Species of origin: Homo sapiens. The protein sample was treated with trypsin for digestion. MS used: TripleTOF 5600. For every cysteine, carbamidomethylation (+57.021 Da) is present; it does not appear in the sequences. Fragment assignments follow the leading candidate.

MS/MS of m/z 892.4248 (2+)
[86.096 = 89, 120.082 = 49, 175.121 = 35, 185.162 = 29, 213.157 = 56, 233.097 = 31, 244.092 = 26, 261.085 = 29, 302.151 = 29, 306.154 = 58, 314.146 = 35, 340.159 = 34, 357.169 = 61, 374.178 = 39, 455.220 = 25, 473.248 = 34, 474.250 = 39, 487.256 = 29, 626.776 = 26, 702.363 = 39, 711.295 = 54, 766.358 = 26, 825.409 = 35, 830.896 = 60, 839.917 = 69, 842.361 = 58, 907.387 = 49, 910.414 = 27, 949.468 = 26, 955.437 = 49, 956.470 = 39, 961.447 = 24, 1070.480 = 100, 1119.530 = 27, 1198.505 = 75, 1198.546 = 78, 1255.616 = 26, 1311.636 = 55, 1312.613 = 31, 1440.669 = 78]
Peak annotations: 175.121 -> y1+ | 306.154 -> y2+ | 842.361 -> y6+ | 955.437 -> y7+ | 1070.480 -> y8+ | 1198.505 -> y9+ | 1311.636 -> y10+ | 1440.669 -> y11+ | 213.157 -> b2+ | 473.248 -> b4+ | 185.162 -> a2+ | 374.178 -> LME internal | 86.096 -> L/I immonium | 120.082 -> F immonium
Call: VLMEIQDLMFEEMR (very high)
Modified residues: none; Molecular formula: C77H126N18O24S3; Monoisotopic mass: 1782.8354 Da; Error: -0.2 ppm; Explained intensity: 45%; Species: Homo sapiens; Observed mass: 1782.835 Da